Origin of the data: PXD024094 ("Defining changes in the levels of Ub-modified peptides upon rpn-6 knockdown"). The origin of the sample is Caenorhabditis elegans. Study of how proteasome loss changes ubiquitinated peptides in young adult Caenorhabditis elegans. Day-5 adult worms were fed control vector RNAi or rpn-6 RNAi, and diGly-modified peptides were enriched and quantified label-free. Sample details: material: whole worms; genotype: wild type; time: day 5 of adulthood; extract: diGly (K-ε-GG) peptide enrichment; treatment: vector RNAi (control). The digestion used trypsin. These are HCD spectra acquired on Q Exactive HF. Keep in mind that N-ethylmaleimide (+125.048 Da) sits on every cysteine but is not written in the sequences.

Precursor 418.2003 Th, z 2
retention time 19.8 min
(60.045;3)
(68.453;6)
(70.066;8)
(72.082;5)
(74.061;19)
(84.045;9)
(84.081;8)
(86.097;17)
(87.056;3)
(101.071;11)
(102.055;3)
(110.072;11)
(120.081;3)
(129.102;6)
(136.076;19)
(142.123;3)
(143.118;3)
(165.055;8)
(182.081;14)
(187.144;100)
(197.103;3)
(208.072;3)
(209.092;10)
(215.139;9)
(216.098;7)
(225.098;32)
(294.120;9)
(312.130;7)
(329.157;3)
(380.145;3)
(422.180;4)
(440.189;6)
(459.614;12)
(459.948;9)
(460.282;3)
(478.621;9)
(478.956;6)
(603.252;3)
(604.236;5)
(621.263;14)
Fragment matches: no ion series assigned
Best candidate: none found